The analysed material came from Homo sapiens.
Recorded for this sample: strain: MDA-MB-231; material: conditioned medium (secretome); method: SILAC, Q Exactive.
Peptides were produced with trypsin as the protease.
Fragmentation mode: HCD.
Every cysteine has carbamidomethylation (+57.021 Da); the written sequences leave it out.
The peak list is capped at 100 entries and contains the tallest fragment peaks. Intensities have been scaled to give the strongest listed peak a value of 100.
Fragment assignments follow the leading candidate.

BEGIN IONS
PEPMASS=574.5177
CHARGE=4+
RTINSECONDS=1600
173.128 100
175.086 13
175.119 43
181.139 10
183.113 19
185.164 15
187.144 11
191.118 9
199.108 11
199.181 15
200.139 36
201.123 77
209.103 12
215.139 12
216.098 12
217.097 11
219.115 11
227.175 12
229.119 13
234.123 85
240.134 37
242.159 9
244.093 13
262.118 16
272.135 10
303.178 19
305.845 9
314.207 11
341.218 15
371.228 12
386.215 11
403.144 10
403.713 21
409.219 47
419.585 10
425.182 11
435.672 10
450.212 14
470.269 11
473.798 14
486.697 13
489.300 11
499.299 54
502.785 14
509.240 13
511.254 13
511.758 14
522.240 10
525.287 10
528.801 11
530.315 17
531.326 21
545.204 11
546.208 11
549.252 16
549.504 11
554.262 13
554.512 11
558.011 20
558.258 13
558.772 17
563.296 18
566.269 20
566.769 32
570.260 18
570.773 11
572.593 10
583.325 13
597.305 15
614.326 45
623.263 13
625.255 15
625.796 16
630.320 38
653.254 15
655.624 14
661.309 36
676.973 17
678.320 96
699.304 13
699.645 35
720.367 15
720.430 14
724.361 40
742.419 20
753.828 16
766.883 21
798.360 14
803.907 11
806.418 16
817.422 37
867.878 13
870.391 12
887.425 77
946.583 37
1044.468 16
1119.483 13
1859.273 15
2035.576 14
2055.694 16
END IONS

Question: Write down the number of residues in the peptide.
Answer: Residues: 20.

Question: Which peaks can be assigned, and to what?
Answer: y1 = 175.119, b2-17 = 183.113, b2 = 200.139, y3-17^2 = 217.097, y2 = 303.178, y3-64 = 386.215, y6^2 = 403.713, y3 = 450.212, y4-64 = 499.299, y8^2 = 511.254, y8^2 iso1 = 511.758, b5-17 = 554.262, y4 = 563.296, p-17^4 = 570.260, y5-64 = 614.326, y11^2 = 625.796, y12^2 = 661.309, y5 = 678.320, y18^3 = 699.304, y6-64 = 742.419, y14^2 = 798.360, y6 = 806.418

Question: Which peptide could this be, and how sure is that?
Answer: AKNEQEHHAGGDSQKDIM(ox)QR [0.99]

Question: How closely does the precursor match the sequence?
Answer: Since the calculated m/z is 574.5187, the error works out to -1.8 ppm.